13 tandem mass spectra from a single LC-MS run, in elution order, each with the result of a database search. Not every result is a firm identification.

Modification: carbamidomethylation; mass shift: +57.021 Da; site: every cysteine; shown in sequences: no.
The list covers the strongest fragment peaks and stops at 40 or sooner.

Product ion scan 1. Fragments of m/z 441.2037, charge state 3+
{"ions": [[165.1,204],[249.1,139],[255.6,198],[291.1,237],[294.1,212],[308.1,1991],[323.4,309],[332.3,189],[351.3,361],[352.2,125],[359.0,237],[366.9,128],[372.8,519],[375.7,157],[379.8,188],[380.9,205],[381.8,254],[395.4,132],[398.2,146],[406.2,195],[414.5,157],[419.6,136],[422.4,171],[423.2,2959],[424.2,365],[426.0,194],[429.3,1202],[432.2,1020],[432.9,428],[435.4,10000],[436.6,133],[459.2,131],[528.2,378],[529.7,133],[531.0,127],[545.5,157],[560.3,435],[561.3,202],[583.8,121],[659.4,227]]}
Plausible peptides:
1. EHCHVVTTTTH 0.99
Explained peaks: {"b6-18^2": 372.8, "b6^2": 381.8, "b7-18^2": 423.2, "b7^2": 432.2, "prec-18^3": 435.4, "y9^2": 528.2, "y5": 560.3, "y5 iso1": 561.3, "y6": 659.4}

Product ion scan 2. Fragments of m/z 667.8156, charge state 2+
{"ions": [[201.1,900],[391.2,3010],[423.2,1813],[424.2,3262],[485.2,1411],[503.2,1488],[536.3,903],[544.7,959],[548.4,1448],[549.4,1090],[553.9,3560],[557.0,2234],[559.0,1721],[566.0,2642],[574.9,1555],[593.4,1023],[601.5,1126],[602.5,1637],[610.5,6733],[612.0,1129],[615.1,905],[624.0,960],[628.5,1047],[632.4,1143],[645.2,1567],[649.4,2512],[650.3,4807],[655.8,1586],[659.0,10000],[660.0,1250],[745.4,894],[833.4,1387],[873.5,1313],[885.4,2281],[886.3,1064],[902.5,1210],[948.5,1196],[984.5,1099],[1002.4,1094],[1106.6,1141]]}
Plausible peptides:
1. DLGTDKDKEQW 0.99
Explained peaks: {"a2": 201.1, "y9^2": 553.9, "b10^2": 566.0, "y10^2": 610.5, "prec-18^2": 659.0, "b7": 745.4, "y6": 833.4, "b8": 873.5, "y7": 948.5, "b9-18": 984.5, "b9": 1002.4, "y9": 1106.6}

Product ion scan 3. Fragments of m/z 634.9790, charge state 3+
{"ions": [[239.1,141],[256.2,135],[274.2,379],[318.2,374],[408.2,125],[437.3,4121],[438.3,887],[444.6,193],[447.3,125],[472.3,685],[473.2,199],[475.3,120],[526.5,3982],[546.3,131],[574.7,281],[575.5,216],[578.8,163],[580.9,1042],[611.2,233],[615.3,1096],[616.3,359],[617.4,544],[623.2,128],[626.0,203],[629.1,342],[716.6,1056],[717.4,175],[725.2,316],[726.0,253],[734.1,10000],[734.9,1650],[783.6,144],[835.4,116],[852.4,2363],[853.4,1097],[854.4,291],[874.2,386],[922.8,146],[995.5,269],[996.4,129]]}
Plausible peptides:
1. RWEPPADTGGRQDVRY 0.90
Explained peaks: {"y3": 437.3, "y3 iso1": 438.3, "b3": 472.3, "b3 iso1": 473.2, "y9^2": 526.5, "prec-18^3": 629.1, "y13^2": 716.6, "b13^2": 734.1, "b7": 852.4, "b7 iso1": 853.4, "y15^2": 874.2}

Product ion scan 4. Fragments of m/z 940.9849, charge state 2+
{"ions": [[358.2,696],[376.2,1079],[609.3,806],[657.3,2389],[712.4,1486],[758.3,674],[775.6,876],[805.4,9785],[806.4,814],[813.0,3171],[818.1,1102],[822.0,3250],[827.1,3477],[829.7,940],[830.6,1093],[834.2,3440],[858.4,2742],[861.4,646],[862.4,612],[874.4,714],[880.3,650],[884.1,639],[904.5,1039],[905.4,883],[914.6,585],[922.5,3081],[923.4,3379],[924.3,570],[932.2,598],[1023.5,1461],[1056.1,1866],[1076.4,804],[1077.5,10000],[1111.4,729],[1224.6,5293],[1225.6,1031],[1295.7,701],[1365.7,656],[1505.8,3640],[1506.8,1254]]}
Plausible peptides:
1. THHPLAPPGDSRN[+0.9840]ASLPL 0.80
Explained peaks: {"b3-18": 358.2, "b3": 376.2, "b6": 657.3, "y16-18^2": 813.0, "y16^2": 822.0, "b16^2": 827.1, "y8": 858.4, "prec-18^2": 932.2, "b10": 1023.5, "y12": 1224.6, "y12 iso1": 1225.6, "y13": 1295.7, "y15": 1505.8, "y15 iso1": 1506.8}

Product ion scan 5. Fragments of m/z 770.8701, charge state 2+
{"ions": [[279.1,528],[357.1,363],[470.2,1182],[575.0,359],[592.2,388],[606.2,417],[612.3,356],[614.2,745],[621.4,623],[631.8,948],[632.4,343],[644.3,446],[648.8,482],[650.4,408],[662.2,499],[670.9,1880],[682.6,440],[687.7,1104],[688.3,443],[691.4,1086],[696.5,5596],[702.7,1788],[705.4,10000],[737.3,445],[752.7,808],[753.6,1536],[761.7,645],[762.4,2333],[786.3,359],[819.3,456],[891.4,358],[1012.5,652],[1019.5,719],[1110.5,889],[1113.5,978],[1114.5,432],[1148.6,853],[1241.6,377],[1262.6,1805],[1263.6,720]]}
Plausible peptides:
1. SIVQTN[+0.9840]CSKENFL 0.99
Explained peaks: {"y2": 279.1, "y10-18^2": 612.3, "y10^2": 621.4, "b11^2": 631.8, "y5-18": 632.4, "b6": 644.3, "y5": 650.4, "y11^2": 670.9, "b12-18^2": 696.5, "b12^2": 705.4, "y6": 737.3, "b7-18": 786.3, "b8": 891.4, "y8": 1012.5, "b9": 1019.5, "y9": 1113.5, "y9 iso1": 1114.5, "b10": 1148.6, "y10": 1241.6, "b11": 1262.6, "b11 iso1": 1263.6}

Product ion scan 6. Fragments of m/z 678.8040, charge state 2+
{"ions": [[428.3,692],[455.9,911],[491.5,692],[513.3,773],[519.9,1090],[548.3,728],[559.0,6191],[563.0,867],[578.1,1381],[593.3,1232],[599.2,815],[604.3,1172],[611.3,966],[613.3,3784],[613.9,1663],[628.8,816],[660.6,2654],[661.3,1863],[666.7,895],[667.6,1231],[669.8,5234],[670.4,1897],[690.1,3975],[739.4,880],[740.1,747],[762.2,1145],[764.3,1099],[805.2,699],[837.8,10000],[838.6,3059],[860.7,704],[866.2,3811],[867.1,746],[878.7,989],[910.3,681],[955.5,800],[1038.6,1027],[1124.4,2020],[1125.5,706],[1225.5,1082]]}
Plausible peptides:
1. FLSGGMSEEDATL 0.90
Explained peaks: {"y5": 548.3, "b6": 593.3, "prec-18^2": 669.8, "y7": 764.3, "a9": 910.3, "b11": 1124.4, "b11 iso1": 1125.5, "b12": 1225.5}

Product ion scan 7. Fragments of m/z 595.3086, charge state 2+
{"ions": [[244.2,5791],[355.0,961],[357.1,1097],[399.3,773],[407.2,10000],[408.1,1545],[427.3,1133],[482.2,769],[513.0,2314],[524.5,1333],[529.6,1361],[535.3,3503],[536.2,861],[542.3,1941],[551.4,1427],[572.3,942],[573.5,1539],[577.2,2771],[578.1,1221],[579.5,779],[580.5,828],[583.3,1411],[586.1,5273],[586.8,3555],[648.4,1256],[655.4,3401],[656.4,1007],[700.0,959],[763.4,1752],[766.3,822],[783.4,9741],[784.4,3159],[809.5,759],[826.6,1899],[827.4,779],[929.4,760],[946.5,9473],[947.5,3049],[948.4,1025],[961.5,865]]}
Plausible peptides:
1. LVDVDLQYPQ 0.99
Explained peaks: {"y2": 244.2, "a4": 399.3, "y3": 407.2, "y3 iso1": 408.1, "b4": 427.3, "y4": 535.3, "y4 iso1": 536.2, "b5": 542.3, "prec-18^2": 586.1, "y5": 648.4, "b6": 655.4, "b6 iso1": 656.4, "y6": 763.4, "b7-17": 766.3, "b7": 783.4, "b7 iso1": 784.4, "b8-17": 929.4, "b8": 946.5, "b8 iso1": 947.5}

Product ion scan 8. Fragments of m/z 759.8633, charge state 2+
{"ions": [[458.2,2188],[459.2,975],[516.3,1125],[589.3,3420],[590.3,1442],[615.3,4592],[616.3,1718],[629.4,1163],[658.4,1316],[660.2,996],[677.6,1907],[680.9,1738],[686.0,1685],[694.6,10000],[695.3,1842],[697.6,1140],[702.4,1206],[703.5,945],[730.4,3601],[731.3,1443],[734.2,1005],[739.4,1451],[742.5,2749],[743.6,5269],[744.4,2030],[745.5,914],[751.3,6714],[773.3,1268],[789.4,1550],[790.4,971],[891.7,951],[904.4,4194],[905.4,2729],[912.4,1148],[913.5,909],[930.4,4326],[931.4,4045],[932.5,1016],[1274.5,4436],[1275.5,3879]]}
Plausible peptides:
1. ISAEDVDSLNDDIL 0.90
Explained peaks: {"y4-17": 458.2, "b5": 516.3, "y5": 589.3, "y5 iso1": 590.3, "b6": 615.3, "b6 iso1": 616.3, "y6": 702.4, "b7": 730.4, "b7 iso1": 731.3, "prec-18^2": 751.3, "y7": 789.4, "y7 iso1": 790.4, "y8": 904.4, "y8 iso1": 905.4, "b9-18": 912.4, "b9": 930.4, "b12": 1274.5, "b12 iso1": 1275.5}

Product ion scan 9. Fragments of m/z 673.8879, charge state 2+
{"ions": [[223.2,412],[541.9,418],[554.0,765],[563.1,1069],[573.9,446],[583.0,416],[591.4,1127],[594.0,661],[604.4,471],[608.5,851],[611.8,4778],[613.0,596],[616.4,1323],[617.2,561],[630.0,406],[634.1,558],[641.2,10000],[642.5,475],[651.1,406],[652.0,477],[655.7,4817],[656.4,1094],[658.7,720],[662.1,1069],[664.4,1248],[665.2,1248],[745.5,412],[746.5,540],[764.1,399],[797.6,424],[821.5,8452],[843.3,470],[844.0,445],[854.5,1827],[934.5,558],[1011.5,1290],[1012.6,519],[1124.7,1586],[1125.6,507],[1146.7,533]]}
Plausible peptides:
1. TVVIVRDDLLGF 0.85
Explained peaks: {"y2": 223.2, "b10^2": 563.1, "y10^2": 573.9, "b11^2": 591.4, "y8": 934.5, "b9": 1011.5, "b9 iso1": 1012.6, "b10": 1124.7, "b10 iso1": 1125.6, "y10": 1146.7}

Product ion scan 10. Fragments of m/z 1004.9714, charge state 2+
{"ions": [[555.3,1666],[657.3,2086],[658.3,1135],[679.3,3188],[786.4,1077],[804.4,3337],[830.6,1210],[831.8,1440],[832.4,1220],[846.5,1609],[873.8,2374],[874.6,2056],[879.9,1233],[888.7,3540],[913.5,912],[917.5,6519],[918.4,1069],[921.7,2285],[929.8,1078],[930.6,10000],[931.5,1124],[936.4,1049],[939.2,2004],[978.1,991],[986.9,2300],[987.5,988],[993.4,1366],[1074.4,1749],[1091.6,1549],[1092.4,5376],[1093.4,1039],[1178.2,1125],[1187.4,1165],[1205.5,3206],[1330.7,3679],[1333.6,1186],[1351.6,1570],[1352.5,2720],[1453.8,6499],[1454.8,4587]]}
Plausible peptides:
1. SVEQDN[+0.9840]GDFVIQN[+0.9840]GTGTIL 0.75
Explained peaks: {"b6-17": 657.3, "y8-18": 786.4, "y8": 804.4, "y9": 917.5, "y9 iso1": 918.4, "b9": 993.4, "b10-18": 1074.4, "b10": 1092.4, "b10 iso1": 1093.4, "b11-18": 1187.4, "b11": 1205.5, "b12": 1333.6}

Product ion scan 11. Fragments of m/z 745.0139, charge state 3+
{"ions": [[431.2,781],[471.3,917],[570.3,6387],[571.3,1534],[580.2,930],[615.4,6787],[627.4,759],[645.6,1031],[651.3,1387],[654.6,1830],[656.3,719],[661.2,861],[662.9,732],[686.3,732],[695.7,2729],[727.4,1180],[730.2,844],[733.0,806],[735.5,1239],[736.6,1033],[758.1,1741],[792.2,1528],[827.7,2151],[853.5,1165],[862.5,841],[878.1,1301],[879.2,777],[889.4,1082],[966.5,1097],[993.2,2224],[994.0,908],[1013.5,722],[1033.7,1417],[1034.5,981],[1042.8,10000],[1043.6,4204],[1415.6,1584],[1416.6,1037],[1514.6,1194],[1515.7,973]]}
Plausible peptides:
1. VIEEVPGELMQEDLATDDVM 0.90
Explained peaks: {"b4": 471.3, "b5": 570.3, "b5 iso1": 571.3, "y5": 580.2, "y6": 651.3, "b13^2": 735.5, "b14^2": 792.2, "b15^2": 827.7, "b8": 853.5, "b16^2": 878.1, "b9": 966.5, "b18^2": 993.2, "b19-18^2": 1033.7, "b19^2": 1042.8}

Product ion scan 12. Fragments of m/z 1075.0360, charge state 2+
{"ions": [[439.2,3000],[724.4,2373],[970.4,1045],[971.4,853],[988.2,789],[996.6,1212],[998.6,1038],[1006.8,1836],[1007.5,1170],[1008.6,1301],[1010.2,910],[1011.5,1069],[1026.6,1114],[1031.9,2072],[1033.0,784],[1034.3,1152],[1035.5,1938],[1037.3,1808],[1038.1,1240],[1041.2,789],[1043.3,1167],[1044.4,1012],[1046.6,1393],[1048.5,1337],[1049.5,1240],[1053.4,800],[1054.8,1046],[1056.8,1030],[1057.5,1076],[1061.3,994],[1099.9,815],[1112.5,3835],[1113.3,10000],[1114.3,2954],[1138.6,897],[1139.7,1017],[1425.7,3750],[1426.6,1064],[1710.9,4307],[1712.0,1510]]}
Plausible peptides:
1. VQAPTQVPGFLGDSVTLPCY 0.60
Explained peaks: {"y3": 439.2, "b7": 724.4, "b10-18": 1007.5, "y9": 1011.5, "b11": 1138.6, "y13": 1425.7, "y13 iso1": 1426.6, "b17": 1710.9, "b17 iso1": 1712.0}

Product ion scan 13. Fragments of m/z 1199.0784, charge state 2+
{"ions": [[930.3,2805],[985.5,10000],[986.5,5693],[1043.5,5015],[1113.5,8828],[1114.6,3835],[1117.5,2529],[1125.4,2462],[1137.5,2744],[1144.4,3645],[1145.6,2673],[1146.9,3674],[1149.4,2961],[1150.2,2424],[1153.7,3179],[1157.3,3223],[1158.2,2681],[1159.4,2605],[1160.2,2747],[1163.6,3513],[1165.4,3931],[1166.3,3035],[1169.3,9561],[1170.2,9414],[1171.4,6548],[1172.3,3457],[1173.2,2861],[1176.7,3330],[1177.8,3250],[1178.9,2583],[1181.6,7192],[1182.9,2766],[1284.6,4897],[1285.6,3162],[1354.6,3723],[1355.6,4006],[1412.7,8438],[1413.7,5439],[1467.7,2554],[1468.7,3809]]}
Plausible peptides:
1. EGPDTN[+0.9840]TTIIQLQPLQEPESW 0.75
Explained peaks: {"b9": 930.3, "y8": 985.5, "y8 iso1": 986.5, "b10": 1043.5, "y9": 1113.5, "y9 iso1": 1114.6, "b12": 1284.6, "b12 iso1": 1285.6, "y11": 1354.6, "b13": 1412.7, "b13 iso1": 1413.7, "y12": 1467.7}

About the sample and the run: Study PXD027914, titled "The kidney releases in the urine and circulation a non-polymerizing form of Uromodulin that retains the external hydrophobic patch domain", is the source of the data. The sample material stems from Homo sapiens. Immunoprecipitation with anti-THP+EHP antibody; urea denaturation, TCEP reduction, chloroacetamide alkylation, PNGase F deglycosylation, trypsin/LysC or chymotrypsin digestion, C18 cleanup; Orbitrap Fusion Lumos (CID or EThcD) or Exploris 480 with FAIMS. The sample: method: Orbitrap Fusion Lumos, chymotrypsin digest, CID. Digest: chymotrypsin. Note that fragmentation was by CID. Fragment tolerance: 0.5 m/z.